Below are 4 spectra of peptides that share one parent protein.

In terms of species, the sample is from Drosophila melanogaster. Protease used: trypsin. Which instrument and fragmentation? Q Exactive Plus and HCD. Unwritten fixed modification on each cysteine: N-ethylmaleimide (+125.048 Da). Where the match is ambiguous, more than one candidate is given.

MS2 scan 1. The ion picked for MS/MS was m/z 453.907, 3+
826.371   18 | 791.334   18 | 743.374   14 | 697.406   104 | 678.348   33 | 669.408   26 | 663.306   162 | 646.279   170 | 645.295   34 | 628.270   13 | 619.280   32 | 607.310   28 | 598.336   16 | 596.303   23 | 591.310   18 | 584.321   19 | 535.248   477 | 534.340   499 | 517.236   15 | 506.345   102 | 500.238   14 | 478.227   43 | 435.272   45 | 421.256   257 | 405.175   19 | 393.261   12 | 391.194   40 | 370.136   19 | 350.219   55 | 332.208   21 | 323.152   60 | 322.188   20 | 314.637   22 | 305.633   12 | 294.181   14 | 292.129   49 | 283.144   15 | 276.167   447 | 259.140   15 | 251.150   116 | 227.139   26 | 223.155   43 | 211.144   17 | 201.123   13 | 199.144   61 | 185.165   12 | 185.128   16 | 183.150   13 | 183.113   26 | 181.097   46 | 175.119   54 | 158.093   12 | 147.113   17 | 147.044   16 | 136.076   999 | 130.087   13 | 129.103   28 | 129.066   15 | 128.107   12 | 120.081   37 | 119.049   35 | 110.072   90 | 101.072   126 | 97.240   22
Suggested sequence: HLVALYQGSDTR (99%)
Assigned peaks:
826.371   18 (y7) | 791.334   18 (?) | 743.374   14 (?) | 697.406   104 (b6) | 678.348   33 (?) | 669.408   26 (a6) | 663.306   162 (y6) | 646.279   170 (y6-17) | 645.295   34 (y6-18) | 628.270   13 (?) | 619.280   32 (?) | 607.310   28 (?) | 598.336   16 (?) | 596.303   23 (?) | 591.310   18 (?) | 584.321   19 (?) | 535.248   477 (y5) | 534.340   499 (b5) | 517.236   15 (y5-18) | 506.345   102 (a5) | 500.238   14 (?) | 478.227   43 (y4) | 435.272   45 (?) | 421.256   257 (b4) | 405.175   19 (y7-17^2) | 393.261   12 (a4) | 391.194   40 (y3) | 370.136   19 (?) | 350.219   55 (b3) | 332.208   21 (b3-18) | 323.152   60 (y6-18^2) | 322.188   20 (?) | 314.637   22 (?) | 305.633   12 (?) | 294.181   14 (?) | 292.129   49 (int YQ) | 283.144   15 (?) | 276.167   447 (y2) | 259.140   15 (y2-17) | 251.150   116 (b2) | 227.139   26 (?) | 223.155   43 (a2) | 211.144   17 (?) | 201.123   13 (?) | 199.144   61 (?) | 185.165   12 (?) | 185.128   16 (int AL) | 183.150   13 (?) | 183.113   26 (?) | 181.097   46 (?) | 175.119   54 (y1) | 158.093   12 (y1-17) | 147.113   17 (?) | 147.044   16 (?) | 136.076   999 (Y immonium) | 130.087   13 (?) | 129.103   28 (?) | 129.066   15 (?) | 128.107   12 (?) | 120.081   37 (?) | 119.049   35 (?) | 110.072   90 (H immonium) | 101.072   126 (Q immonium) | 97.240   22 (?)

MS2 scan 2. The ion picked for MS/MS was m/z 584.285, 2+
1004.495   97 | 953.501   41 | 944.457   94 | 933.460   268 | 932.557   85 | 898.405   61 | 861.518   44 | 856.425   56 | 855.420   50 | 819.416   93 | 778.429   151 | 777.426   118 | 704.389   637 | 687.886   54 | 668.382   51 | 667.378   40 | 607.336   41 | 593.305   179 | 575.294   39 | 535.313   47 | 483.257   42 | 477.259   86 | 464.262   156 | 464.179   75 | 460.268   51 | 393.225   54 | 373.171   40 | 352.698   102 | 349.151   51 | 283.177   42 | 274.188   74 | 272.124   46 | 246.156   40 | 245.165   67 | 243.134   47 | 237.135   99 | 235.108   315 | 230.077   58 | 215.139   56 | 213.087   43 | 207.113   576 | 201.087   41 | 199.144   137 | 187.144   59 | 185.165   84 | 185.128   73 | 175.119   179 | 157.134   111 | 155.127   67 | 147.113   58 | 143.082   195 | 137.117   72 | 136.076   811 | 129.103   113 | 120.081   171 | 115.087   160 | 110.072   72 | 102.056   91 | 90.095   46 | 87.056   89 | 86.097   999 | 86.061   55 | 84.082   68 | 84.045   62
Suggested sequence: YANDPFWVR (99%)
Assigned peaks:
1004.495   97 (y8) | 953.501   41 (?) | 944.457   94 (?) | 933.460   268 (y7) | 932.557   85 (?) | 898.405   61 (?) | 861.518   44 (?) | 856.425   56 (?) | 855.420   50 (?) | 819.416   93 (y6) | 778.429   151 (?) | 777.426   118 (?) | 704.389   637 (y5) | 687.886   54 (?) | 668.382   51 (?) | 667.378   40 (?) | 607.336   41 (y4) | 593.305   179 (?) | 575.294   39 (?) | 535.313   47 (?) | 483.257   42 (?) | 477.259   86 (?) | 464.262   156 (?) | 464.179   75 (b4) | 460.268   51 (y3) | 393.225   54 (?) | 373.171   40 (?) | 352.698   102 (y5^2) | 349.151   51 (b3) | 283.177   42 (?) | 274.188   74 (y2) | 272.124   46 (?) | 246.156   40 (?) | 245.165   67 (?) | 243.134   47 (?) | 237.135   99 (?) | 235.108   315 (b2) | 230.077   58 (int ND) | 215.139   56 (?) | 213.087   43 (int DP) | 207.113   576 (a2) | 201.087   41 (?) | 199.144   137 (?) | 187.144   59 (?) | 185.165   84 (?) | 185.128   73 (?) | 175.119   179 (y1) | 157.134   111 (?) | 155.127   67 (?) | 147.113   58 (?) | 143.082   195 (?) | 137.117   72 (?) | 136.076   811 (Y immonium) | 129.103   113 (?) | 120.081   171 (F immonium) | 115.087   160 (?) | 110.072   72 (?) | 102.056   91 (?) | 90.095   46 (?) | 87.056   89 (N immonium) | 86.097   999 (?) | 86.061   55 (?) | 84.082   68 (?) | 84.045   62 (?)

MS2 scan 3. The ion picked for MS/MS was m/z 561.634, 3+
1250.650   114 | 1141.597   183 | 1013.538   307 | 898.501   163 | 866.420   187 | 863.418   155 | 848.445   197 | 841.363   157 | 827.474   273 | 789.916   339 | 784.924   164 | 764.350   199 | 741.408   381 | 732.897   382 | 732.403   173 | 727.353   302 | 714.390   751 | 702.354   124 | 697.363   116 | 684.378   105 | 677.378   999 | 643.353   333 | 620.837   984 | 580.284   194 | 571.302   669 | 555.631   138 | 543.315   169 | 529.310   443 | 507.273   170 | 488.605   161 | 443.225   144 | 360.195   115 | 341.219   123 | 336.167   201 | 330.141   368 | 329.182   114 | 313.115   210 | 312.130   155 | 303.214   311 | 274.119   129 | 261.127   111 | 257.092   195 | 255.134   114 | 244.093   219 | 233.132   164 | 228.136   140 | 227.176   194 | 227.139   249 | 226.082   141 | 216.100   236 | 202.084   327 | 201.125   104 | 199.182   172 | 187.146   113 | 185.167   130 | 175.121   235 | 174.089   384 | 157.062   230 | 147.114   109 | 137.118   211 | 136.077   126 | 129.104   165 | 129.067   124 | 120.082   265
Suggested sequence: NSQLVQDAIANPEKR (99%)
Assigned peaks:
1250.650   114 (?) | 1141.597   183 (y10) | 1013.538   307 (y9) | 898.501   163 (?) | 866.420   187 (?) | 863.418   155 (?) | 848.445   197 (?) | 841.363   157 (?) | 827.474   273 (y7) | 789.916   339 (?) | 784.924   164 (y14^2) | 764.350   199 (?) | 741.408   381 (y13^2) | 732.897   382 (y13-17^2) | 732.403   173 (y13-18^2) | 727.353   302 (?) | 714.390   751 (y6) | 702.354   124 (?) | 697.363   116 (y6-17) | 684.378   105 (?) | 677.378   999 (y12^2) | 643.353   333 (y5) | 620.837   984 (y11^2) | 580.284   194 (?) | 571.302   669 (y10^2) | 555.631   138 (precursor-18^3) | 543.315   169 (?) | 529.310   443 (y4) | 507.273   170 (y9^2) | 488.605   161 (?) | 443.225   144 (b4) | 360.195   115 (?) | 341.219   123 (int QLV) | 336.167   201 (?) | 330.141   368 (b3) | 329.182   114 (int SQL) | 313.115   210 (b3-17) | 312.130   155 (b3-18) | 303.214   311 (y2) | 274.119   129 (?) | 261.127   111 (?) | 257.092   195 (?) | 255.134   114 (?) | 244.093   219 (int QD) | 233.132   164 (?) | 228.136   140 (int VQ) | 227.176   194 (?) | 227.139   249 (?) | 226.082   141 (?) | 216.100   236 (int SQ) | 202.084   327 (b2) | 201.125   104 (?) | 199.182   172 (?) | 187.146   113 (?) | 185.167   130 (?) | 175.121   235 (y1) | 174.089   384 (a2) | 157.062   230 (?) | 147.114   109 (?) | 137.118   211 (?) | 136.077   126 (?) | 129.104   165 (?) | 129.067   124 (?) | 120.082   265 (?)

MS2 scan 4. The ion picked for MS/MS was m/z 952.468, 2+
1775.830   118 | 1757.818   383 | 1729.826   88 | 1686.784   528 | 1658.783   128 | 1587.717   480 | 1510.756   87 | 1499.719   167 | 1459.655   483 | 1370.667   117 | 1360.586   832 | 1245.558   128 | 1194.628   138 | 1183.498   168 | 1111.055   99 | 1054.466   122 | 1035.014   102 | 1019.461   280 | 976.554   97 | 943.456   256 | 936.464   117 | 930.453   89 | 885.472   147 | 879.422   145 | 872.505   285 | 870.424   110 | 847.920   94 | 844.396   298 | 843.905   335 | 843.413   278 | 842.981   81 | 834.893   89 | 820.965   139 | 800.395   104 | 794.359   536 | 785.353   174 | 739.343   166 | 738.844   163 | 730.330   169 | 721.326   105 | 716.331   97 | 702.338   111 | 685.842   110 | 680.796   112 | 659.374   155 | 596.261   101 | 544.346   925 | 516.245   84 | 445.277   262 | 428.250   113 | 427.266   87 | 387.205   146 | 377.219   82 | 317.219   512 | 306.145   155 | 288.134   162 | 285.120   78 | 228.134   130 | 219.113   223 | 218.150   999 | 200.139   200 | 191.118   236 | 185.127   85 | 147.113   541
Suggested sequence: FASVETCRPEDVQVAK (99%)
Assigned peaks:
1775.830   118 (?) | 1757.818   383 (b15) | 1729.826   88 (a15) | 1686.784   528 (b14) | 1658.783   128 (a14) | 1587.717   480 (b13) | 1510.756   87 (?) | 1499.719   167 (y12) | 1459.655   483 (b12) | 1370.667   117 (y11) | 1360.586   832 (b11) | 1245.558   128 (b10) | 1194.628   138 (?) | 1183.498   168 (?) | 1111.055   99 (?) | 1054.466   122 (?) | 1035.014   102 (?) | 1019.461   280 (b8) | 976.554   97 (?) | 943.456   256 (precursor-18^2) | 936.464   117 (?) | 930.453   89 (?) | 885.472   147 (y8) | 879.422   145 (?) | 872.505   285 (?) | 870.424   110 (y15-17^2) | 847.920   94 (?) | 844.396   298 (?) | 843.905   335 (?) | 843.413   278 (y14^2) | 842.981   81 (?) | 834.893   89 (b14-18^2) | 820.965   139 (?) | 800.395   104 (?) | 794.359   536 (b13^2) | 785.353   174 (b13-18^2) | 739.343   166 (?) | 738.844   163 (?) | 730.330   169 (b12^2) | 721.326   105 (b12-18^2) | 716.331   97 (?) | 702.338   111 (?) | 685.842   110 (y11^2) | 680.796   112 (b11^2) | 659.374   155 (y6) | 596.261   101 (?) | 544.346   925 (y5) | 516.245   84 (b5-18) | 445.277   262 (y4) | 428.250   113 (y4-17) | 427.266   87 (y4-18) | 387.205   146 (b4-18) | 377.219   82 (?) | 317.219   512 (y3) | 306.145   155 (b3) | 288.134   162 (b3-18) | 285.120   78 (?) | 228.134   130 (int VQ) | 219.113   223 (b2) | 218.150   999 (y2) | 200.139   200 (y2-18) | 191.118   236 (a2) | 185.127   85 (?) | 147.113   541 (y1)

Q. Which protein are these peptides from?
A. alpha-glucosidase (CD98hc, A0A0B4KGE4).

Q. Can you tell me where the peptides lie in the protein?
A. YANDPFWVR (135-143), FASVETCRPEDVQVAK (190-205), HLVALYQGSDTR (235-246), NSQLVQDAIANPEKR (259-273).

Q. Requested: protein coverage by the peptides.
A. The covered part amounts to 52 of 629 residues (8%).